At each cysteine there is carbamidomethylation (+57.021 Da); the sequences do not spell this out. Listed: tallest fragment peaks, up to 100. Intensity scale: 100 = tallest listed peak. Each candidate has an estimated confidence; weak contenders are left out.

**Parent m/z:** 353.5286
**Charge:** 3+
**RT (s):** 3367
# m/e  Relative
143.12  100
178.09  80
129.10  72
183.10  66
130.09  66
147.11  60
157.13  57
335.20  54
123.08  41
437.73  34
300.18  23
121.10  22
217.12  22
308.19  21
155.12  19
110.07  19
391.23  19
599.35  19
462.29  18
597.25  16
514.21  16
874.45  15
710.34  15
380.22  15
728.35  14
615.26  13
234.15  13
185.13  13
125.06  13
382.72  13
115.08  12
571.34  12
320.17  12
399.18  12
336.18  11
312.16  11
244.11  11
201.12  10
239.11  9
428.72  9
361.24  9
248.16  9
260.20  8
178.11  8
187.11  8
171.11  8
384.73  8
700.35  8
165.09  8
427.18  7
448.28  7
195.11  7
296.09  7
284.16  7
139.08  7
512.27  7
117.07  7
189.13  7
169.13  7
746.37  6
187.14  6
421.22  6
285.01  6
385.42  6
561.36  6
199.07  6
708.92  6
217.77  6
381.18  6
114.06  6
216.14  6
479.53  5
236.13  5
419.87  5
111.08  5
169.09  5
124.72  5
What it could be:
- [+26.0157]-GDDLSTAILK | 85%
Modifications: an acetaldehyde adduct on the N-terminus
Calculated mass: 1057.5655 Da
Error: -1.5 ppm
Share of listed intensity explained: 23%
Cleavages seen: 7 of 9
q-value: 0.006
Source protein: Transitional endoplasmic reticulum ATPase (Vcp, Q01853)
Position in protein: 9-18
Organism: Mus musculus
Ion assignments: 147.11: y1, 260.20: y2, 187.14: y3++, 199.07: b2, 427.18: b4, 514.21: b5, 615.26: b6, 129.10: y1-H2O, 130.09: y1-NH3, 308.19: y6-NH3++, 296.09: b3-H2O, 597.25: b6-H2O, 399.18: a4

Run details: Sample source (organism): Mus musculus. Sample details: strain: Flp-In T-REx 293; material: cells; genotype: TBLR1 knockout; treatment: bait: wild-type TBLR1-mCherry. Proteins were proteolysed with trypsin. The data were collected using HCD fragmentation.